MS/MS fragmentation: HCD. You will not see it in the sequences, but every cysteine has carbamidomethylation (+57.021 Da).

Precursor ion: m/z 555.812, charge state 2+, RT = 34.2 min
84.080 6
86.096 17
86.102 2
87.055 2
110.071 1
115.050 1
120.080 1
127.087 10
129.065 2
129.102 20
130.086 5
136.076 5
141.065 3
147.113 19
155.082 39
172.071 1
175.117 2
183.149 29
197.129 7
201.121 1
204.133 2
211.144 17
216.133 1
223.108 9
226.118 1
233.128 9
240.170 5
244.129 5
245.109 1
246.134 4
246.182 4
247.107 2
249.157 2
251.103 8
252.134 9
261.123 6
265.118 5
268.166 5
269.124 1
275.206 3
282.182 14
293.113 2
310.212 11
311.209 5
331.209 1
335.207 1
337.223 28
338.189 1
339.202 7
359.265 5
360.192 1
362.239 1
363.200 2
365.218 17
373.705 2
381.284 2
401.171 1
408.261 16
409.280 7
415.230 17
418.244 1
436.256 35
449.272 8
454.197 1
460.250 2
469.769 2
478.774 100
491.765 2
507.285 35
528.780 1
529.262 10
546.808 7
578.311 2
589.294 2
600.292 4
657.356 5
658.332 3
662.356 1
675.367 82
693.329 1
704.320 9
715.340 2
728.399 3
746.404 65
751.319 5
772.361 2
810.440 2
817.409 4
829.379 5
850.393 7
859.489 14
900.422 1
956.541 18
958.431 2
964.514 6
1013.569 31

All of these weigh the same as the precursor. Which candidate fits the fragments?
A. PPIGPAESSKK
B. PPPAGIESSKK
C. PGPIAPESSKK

PGPIAPESSKK, candidate C. How many b and y ions match? 12 for A, 10 for B and 20 for C.

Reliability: 0.99
What each peak is: 84.080 -> Imm-K-NH3, 86.096 -> Imm-L/I, 127.087 -> a2, 129.102 -> y1-H2O, 130.086 -> y1-NH3, 147.113 -> y1, 155.082 -> b2, 183.149 -> int(PI-CO), 211.144 -> int(PI), 216.133 -> int(SK), 252.134 -> b3, 268.166 -> int(GPI), 275.206 -> y2, 282.182 -> int(PIA), 337.223 -> a4, 338.189 -> y6^2, 339.202 -> int(GPIA), 362.239 -> y3, 365.218 -> b4, 373.705 -> y7^2, 408.261 -> a5, 418.244 -> b5-H2O, 436.256 -> b5, 449.272 -> y4, 469.769 -> y9-H2O^2, 478.774 -> y9^2, 507.285 -> y10^2, 529.262 -> int(PESSK), 546.808 -> parent-H2O^2, 578.311 -> y5, 657.356 -> y6-H2O, 662.356 -> b7, 675.367 -> y6, 728.399 -> y7-H2O, 746.404 -> y7, 859.489 -> y8, 956.541 -> y9, 964.514 -> b10, 1013.569 -> y10